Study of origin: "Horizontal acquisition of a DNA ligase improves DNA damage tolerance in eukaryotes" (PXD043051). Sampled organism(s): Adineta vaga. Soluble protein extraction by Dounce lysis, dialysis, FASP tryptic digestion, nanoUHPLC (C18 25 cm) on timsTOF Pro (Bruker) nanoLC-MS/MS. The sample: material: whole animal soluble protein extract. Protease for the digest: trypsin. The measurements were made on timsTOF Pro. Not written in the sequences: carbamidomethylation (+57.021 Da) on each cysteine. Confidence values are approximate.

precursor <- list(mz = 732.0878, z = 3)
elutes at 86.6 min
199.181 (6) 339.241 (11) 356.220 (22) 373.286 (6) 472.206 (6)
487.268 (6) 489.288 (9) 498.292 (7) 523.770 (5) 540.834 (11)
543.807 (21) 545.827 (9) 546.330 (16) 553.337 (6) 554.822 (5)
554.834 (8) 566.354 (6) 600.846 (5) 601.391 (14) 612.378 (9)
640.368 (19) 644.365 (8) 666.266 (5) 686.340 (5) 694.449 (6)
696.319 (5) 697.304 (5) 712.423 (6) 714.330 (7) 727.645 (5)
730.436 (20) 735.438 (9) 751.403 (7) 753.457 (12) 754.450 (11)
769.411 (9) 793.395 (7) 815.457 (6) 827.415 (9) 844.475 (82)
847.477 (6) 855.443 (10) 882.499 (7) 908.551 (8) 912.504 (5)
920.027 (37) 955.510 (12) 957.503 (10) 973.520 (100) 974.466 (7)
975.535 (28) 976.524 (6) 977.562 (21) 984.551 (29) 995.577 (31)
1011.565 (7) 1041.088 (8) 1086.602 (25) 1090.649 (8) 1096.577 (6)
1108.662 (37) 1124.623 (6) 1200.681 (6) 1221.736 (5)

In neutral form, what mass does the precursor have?
By the relation M = (m/z − 1.00728) × 3, M is 2193.242 Da.

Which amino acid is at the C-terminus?
That is lysine (K).

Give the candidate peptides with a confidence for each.
LIEPLKDVSLIENEDLILK
Certainty: 0.99
Close rivals: none

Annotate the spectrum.
373.286 is y3+ | 601.391 is y5+ | 730.436 is y6+ | 844.475 is y7+ | 973.520 is y8+ | 487.268 is y8++ | 1086.602 is y9+ | 543.807 is y9++ | 920.027 is y16++ | 984.551 is y17++ | 1041.088 is y18++ | 356.220 is b3+ | 566.354 is b5+ | 694.449 is b6+ | 908.551 is b8+ | 995.577 is b9+ | 498.292 is b9++ | 1108.662 is b10+ | 554.834 is b10++ | 1221.736 is b11+ | 712.423 is y6-H2O+ | 955.510 is y8-H2O+ | 975.535 is y17-H2O++ | 977.562 is b9-H2O+ | 489.288 is b9-H2O++ | 1090.649 is b10-H2O+ | 545.827 is b10-H2O++ | 199.181 is a2+ | 339.241 is internal-PLK | 472.206 is internal-NEDL | 553.337 is internal-PLKDV | 640.368 is internal-PLKDVS

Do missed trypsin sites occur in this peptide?
The enzyme failed to cut after K6, giving a count of 1.

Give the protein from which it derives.
Obscurin (XAT740_LOCUS16160, A0A814L1D2, Adineta ricciae), residues 412 to 430.

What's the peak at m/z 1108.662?
m/z 1108.662 is due to b10+, that is, the first 10 residues (LIEPLKDVSL), charge 1+.